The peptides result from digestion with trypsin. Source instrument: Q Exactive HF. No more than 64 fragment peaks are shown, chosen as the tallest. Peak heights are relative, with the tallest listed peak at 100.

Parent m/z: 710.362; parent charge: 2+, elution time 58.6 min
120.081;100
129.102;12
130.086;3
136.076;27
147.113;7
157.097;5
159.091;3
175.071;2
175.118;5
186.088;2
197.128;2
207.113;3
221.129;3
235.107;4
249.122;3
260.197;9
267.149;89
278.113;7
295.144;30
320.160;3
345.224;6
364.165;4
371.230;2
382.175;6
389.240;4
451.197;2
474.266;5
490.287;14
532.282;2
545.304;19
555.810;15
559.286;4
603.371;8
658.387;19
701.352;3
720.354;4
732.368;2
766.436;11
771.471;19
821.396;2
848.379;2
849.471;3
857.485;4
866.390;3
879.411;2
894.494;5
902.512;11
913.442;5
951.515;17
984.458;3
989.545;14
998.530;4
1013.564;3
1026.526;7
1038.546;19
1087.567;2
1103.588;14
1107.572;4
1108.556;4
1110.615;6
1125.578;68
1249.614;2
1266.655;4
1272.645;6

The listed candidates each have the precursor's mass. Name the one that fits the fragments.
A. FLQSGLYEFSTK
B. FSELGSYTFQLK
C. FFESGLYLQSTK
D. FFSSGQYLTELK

Answer: D, FFSSGQYLTELK. The number of matched b and y ions is 2 for A, 4 for B, 4 for C and 13 for D.

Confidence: 99%
Peak labels: 120.081 = F immonium, 129.102 = y1-H2O, 130.086 = y1-NH3, 136.076 = Y immonium, 147.113 = y1, 175.071 = int SS, 186.088 = int GQ, 207.113 = int FS-CO, 235.107 = int FS, 260.197 = y2, 267.149 = a2, 295.144 = b2, 364.165 = b3-H2O, 371.230 = y3-H2O, 382.175 = b3, 389.240 = y3, 451.197 = b4-H2O, 490.287 = y4, 603.371 = y5, 701.352 = parent-H2O++, 766.436 = y6, 894.494 = y7, 951.515 = y8, 1038.546 = y9, 1107.572 = y10-H2O, 1108.556 = y10-NH3, 1125.578 = y10, 1272.645 = y11